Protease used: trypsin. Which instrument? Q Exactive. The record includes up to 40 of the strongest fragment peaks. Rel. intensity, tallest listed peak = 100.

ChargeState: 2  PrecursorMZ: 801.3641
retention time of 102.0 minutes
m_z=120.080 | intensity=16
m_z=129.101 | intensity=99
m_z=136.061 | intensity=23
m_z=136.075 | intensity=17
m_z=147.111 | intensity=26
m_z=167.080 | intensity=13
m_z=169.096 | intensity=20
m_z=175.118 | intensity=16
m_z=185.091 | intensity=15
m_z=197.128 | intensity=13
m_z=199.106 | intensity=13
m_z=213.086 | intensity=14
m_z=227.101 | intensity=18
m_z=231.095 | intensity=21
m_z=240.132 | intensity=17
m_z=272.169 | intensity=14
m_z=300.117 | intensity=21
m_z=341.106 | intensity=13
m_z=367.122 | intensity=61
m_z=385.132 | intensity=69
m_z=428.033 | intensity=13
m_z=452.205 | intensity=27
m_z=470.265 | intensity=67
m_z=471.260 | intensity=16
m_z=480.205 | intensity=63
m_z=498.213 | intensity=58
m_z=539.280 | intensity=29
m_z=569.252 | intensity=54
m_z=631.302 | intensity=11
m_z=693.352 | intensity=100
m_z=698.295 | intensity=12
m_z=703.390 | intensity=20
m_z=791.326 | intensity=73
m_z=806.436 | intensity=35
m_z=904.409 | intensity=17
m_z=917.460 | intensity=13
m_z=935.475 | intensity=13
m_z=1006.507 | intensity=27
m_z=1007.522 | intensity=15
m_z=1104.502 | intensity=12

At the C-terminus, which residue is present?
Lysine, written K.

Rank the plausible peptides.
[Gln->pyro-Glu]-QGDTLAELPGS[Phospho]PPEK - good

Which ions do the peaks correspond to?
129.101 y1-H2O; 147.111 y1; 199.106 internal-PE-CO; 227.101 internal-PE; 367.122 b4-H2O; 385.132 b4; 480.205 b5-H2O; 498.213 b5; 539.280 y5-H3PO4; 569.252 b6; 693.352 y7-H3PO4; 698.295 b7; 791.326 y7; 806.436 y8-H3PO4; 904.409 y8; 935.475 y9-H3PO4; 1006.507 y10-H3PO4

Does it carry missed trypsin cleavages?
Missed sites: 0.

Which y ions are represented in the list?
y1, y7 and y8.

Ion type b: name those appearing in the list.
b4, b5, b6 and b7.

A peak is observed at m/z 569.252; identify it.
The signal at m/z 569.252 is annotated b6: the first 6 residues (QGDTLA), charge 1+.